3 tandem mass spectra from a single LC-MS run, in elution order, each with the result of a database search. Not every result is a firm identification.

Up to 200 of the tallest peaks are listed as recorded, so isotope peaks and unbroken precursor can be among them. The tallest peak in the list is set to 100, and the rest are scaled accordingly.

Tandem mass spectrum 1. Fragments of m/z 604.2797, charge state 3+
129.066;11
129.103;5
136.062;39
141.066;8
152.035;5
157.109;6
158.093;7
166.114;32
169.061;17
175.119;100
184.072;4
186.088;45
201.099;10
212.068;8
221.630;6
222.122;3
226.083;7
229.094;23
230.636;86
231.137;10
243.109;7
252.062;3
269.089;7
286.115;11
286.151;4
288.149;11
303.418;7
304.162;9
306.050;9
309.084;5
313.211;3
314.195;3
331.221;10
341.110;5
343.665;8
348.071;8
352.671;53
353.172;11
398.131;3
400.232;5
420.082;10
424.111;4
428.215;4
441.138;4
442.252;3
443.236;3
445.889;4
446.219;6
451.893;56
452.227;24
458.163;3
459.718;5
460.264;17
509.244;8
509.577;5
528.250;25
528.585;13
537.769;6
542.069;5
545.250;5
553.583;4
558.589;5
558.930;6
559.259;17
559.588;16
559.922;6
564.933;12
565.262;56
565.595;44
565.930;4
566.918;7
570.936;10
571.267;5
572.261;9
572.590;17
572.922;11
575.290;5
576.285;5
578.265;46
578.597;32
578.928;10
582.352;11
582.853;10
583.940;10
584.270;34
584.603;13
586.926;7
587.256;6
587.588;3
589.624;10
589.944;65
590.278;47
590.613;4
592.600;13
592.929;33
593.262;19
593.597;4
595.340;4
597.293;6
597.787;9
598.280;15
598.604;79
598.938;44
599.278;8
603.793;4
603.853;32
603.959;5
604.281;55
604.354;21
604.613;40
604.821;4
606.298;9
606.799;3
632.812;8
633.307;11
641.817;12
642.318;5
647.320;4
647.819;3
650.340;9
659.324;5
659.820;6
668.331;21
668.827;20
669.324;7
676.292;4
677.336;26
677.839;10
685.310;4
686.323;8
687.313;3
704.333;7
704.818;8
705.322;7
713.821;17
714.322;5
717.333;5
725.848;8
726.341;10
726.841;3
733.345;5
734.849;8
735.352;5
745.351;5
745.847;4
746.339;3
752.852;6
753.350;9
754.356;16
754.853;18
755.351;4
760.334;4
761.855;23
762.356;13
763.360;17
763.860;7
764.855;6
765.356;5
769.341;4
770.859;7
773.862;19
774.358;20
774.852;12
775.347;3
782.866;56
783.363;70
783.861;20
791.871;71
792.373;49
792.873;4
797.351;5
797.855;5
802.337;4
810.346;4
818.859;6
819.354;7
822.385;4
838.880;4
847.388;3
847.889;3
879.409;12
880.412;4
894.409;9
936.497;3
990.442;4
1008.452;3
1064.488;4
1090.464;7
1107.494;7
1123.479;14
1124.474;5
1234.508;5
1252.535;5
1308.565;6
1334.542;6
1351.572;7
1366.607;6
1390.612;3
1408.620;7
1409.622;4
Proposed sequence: (+43.01)-GQGGDAAHRVDEDERR
How sure: 80%
Could also be: something unlisted (20%)
Annotation:
ion	m/z
y(1)-H2O	157.109
y(1)-NH3	158.093
y(2) 2+	166.114
y(1)	175.119
int. QG	186.088
a(2)	201.099
b(2)-NH3	212.068
y(3)-H2O 2+	221.630
y(3)-NH3 2+	222.122
b(2)	229.094
y(3) 2+	230.636
y(3) 2+ M+1	231.137
int. QGG	243.109
b(3)-NH3	269.089
b(3)	286.115
int. ER	286.151
y(4) 2+	288.149
y(2)-H2O	313.211
y(2)-NH3	314.195
y(2)	331.221
y(5)-H2O 2+	343.665
y(5) 2+	352.671
y(5) 2+ M+1	353.172
b(5)-NH3	441.138
y(3)-H2O	442.252
y(3)-NH3	443.236
b(5)	458.163
y(7) 2+	459.718
y(3)	460.264
y(13) 3+	509.244
y(13) 3+ M+1	509.577
y(14) 3+	528.250
y(14) 3+ M+1	528.585
y(8) 2+	537.769
b(11)-H2O 2+	545.250
y(15) 3+	570.936
y(15) 3+ M+1	571.267
y(4)	575.290
y(9)-H2O 2+	597.293
y(9)-NH3 2+	597.787
prec-H2O 3+	598.280
prec-NH3 3+	598.604
prec-NH3 3+ M+1	598.938
prec-NH3 3+ M+2	599.278
prec 3+	604.281
prec 3+ M+1	604.613
y(9) 2+	606.298
y(9) 2+ M+1	606.799
y(10)-H2O 2+	632.812
y(10)-NH3 2+	633.307
y(10) 2+	641.817
y(10) 2+ M+1	642.318
y(11)-H2O 2+	668.331
y(11)-H2O 2+ M+1	668.827
y(11)-H2O 2+ M+2	669.324
b(13) 2+	676.292
y(11) 2+	677.336
y(11) 2+ M+1	677.839
y(5)-H2O	686.323
y(5)-NH3	687.313
y(5)	704.333
y(12)-H2O 2+	725.848
y(12)-NH3 2+	726.341
y(12)-NH3 2+ M+1	726.841
y(12) 2+	734.849
y(12) 2+ M+1	735.352
y(13)-H2O 2+	754.356
y(13)-NH3 2+	754.853
y(13)-NH3 2+ M+1	755.351
y(13) 2+	763.360
y(13) 2+ M+1	763.860
y(14)-H2O 2+	782.866
y(14)-NH3 2+	783.363
y(14)-NH3 2+ M+1	783.861
y(14) 2+	791.871
y(14) 2+ M+1	792.373
y(14) 2+ M+2	792.873
y(6)-NH3	802.337
b(15)-NH3 2+	810.346
b(15) 2+	818.859
y(6)	819.354
y(15)-NH3 2+	847.388
y(15)-NH3 2+ M+1	847.889
b(11)-NH3	1090.464
b(11)	1107.494
b(13)-NH3	1334.542
b(13)	1351.572

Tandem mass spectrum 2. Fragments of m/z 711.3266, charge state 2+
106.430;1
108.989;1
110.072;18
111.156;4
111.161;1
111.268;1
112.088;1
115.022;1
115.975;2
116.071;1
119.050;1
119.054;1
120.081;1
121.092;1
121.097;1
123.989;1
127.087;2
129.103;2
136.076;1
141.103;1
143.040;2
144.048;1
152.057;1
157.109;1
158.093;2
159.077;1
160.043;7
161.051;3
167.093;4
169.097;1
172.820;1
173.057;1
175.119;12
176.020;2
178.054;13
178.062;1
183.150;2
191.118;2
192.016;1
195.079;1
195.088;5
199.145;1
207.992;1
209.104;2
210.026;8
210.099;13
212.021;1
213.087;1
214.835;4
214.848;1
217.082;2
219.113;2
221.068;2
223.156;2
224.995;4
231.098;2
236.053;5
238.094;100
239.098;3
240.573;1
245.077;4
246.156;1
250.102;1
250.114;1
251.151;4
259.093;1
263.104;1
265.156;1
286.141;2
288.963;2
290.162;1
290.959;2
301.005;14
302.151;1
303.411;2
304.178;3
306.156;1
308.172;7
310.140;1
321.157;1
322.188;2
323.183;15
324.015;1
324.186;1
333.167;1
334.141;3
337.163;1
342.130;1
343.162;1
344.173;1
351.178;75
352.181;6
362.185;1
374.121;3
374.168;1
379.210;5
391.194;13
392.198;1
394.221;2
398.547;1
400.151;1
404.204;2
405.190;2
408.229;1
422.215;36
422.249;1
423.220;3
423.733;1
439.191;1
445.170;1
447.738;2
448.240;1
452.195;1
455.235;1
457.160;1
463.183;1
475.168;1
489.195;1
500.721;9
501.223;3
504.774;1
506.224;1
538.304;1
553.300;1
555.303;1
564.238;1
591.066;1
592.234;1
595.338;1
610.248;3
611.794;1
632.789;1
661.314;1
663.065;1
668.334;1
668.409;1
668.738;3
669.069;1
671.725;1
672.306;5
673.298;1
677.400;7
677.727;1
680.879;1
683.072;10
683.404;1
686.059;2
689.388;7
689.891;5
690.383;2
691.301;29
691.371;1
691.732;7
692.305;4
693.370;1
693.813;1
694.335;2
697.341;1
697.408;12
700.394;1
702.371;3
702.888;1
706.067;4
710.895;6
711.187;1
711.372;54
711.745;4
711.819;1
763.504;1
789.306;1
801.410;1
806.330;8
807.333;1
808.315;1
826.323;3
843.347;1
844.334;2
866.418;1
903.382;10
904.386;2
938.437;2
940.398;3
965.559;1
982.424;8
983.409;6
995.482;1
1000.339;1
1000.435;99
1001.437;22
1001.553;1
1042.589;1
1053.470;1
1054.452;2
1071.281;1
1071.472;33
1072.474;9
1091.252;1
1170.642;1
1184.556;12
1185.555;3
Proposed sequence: (+43.01)-GHLAPPDGQDSER
How sure: 90%
Annotation:
ion	m/z
H immonium	110.072
R-NH3 immonium	112.088
int. AP-CO	141.103
y(1)-H2O	157.109
y(1)-NH3	158.093
int. AP	169.097
int. DG	173.057
y(1)	175.119
a(2)	210.099
int. PD	213.087
int. SE	217.082
int. HL-CO	223.156
b(2)	238.094
b(2) M+1	239.098
int. HL	251.151
int. PPD	310.140
int. HLA	322.188
a(3)	323.183
a(3) M+1	324.186
b(3)-H2O	333.167
b(3)	351.178
b(3) M+1	352.181
y(3)-NH3	374.168
y(3)	391.194
y(3) M+1	392.198
a(4)	394.221
b(4)-H2O	404.204
b(4)	422.215
b(4) M+1	423.220
y(8) 2+	452.195
y(4)-NH3	489.195
y(9) 2+	500.721
y(9) 2+ M+1	501.223
y(4)	506.224
int. PPDGQD	610.248
y(12) 2+	661.314
y(6)-H2O	673.298
y(6)	691.301
y(6) M+1	692.305
y(7)-NH3	789.306
y(7)	806.330
y(7) M+1	807.333
y(8)	903.382
y(8) M+1	904.386
y(9)-H2O	982.424
y(9)-NH3	983.409
y(9)	1000.435
y(9) M+1	1001.437
y(10)-H2O	1053.470
y(10)-NH3	1054.452
y(10)	1071.472
y(10) M+1	1072.474
y(11)	1184.556
y(11) M+1	1185.555

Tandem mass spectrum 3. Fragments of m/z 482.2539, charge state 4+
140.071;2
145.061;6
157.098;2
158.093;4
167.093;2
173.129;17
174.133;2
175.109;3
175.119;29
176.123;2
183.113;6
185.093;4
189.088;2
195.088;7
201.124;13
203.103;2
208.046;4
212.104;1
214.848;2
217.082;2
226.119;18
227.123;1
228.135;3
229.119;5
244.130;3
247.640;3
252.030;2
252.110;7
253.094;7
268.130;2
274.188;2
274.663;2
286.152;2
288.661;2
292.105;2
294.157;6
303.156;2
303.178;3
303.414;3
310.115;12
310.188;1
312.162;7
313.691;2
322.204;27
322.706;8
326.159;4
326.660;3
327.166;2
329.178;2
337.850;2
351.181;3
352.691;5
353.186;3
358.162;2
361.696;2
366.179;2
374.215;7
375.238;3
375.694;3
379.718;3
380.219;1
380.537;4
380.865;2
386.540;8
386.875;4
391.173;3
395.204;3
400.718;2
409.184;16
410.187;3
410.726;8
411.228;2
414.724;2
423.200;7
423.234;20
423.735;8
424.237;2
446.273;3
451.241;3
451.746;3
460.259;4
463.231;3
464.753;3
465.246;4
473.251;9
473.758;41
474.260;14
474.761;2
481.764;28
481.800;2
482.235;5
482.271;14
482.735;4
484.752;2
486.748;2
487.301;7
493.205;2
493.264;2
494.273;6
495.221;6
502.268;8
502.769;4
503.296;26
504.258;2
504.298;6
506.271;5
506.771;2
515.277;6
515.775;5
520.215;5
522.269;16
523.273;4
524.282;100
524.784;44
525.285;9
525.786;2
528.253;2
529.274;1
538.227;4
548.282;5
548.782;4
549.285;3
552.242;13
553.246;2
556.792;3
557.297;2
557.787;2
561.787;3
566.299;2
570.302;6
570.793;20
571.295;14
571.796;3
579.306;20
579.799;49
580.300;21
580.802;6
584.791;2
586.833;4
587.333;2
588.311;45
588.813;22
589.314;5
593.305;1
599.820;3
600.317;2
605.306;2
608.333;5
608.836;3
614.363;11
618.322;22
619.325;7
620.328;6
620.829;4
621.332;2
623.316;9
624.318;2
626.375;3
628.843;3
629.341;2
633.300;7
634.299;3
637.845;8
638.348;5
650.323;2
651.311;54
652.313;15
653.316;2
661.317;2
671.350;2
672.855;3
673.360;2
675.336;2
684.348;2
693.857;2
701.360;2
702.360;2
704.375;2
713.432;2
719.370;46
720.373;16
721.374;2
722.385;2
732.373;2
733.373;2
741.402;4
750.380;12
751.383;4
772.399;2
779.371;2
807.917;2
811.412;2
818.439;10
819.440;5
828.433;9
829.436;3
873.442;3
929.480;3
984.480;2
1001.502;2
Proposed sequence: VGHDLEVQTTSDRLAQR isolated at M+1
How sure: 99%
Annotation:
ion	m/z
b(2)	157.098
y(1)-NH3	158.093
int. GH-CO	167.093
int. TT-CO	175.109
y(1)	175.119
y(1) M+1	176.123
int. TT-H2O	185.093
int. TS	189.088
int. GH	195.088
int. DL-CO	201.124
int. TT	203.103
int. VQ	228.135
int. DL	229.119
int. HD	253.094
y(2)-NH3	286.152
b(3)	294.157
y(2)	303.178
int. GHD	310.115
y(5)-NH3 2+	313.691
y(5) 2+	322.204
y(5) 2+ M+1	322.706
b(6) 2+	326.159
b(6) 2+ M+1	326.660
int. DLE	358.162
int. HDL	366.179
y(3)	374.215
b(7) 2+	375.694
y(6) 2+	379.718
y(6) 2+ M+1	380.219
b(4)-H2O	391.173
b(4)	409.184
b(4) M+1	410.187
y(7)-NH3 2+	414.724
int. GHDL	423.200
y(7) 2+	423.234
y(7) 2+ M+1	423.735
y(7) 2+ M+2	424.237
y(8)-H2O 2+	464.753
y(8)-NH3 2+	465.246
y(8) 2+	473.758
y(8) 2+ M+1	474.260
y(8) 2+ M+2	474.761
y(4)	487.301
a(5)	494.273
int. HDLE	495.221
b(5)-H2O	504.258
y(13) 3+	506.271
y(9)-H2O 2+	515.277
y(9)-H2O 2+ M+1	515.775
b(5)	522.269
b(5) M+1	523.273
y(9) 2+	524.282
y(9) 2+ M+1	524.784
y(9) 2+ M+2	525.285
y(9) 2+ M+3	525.786
y(10)-H2O 2+	579.306
y(10)-NH3 2+	579.799
y(10)-NH3 2+ M+1	580.300
y(10)-NH3 2+ M+2	580.802
y(10) 2+	588.311
y(10) 2+ M+1	588.813
y(10) 2+ M+2	589.314
a(6)	623.316
a(6) M+1	624.318
y(5)-NH3	626.375
y(11)-H2O 2+	628.843
y(11)-H2O 2+ M+1	629.341
b(6)-H2O	633.300
b(6)-H2O M+1	634.299
y(11) 2+	637.845
y(11) 2+ M+1	638.348
b(6)	651.311
b(6) M+1	652.313
b(6) M+2	653.316
y(12)-NH3 2+	693.857
a(7)	722.385
b(7)-H2O	732.373
b(7)-H2O M+1	733.373
y(6)-NH3	741.402
b(7)	750.380
b(7) M+1	751.383
y(14)-NH3 2+	807.917
y(7)-NH3	828.433
y(7)-NH3 M+1	829.436
y(8)-NH3	929.480

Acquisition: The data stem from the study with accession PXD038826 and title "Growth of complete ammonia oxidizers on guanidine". The sample was obtained from Candidatus Nitrospira inopinata. Proteins were proteolysed with trypsin. Spectra were acquired by HCD fragmentation; the instrument was Q Exactive HF.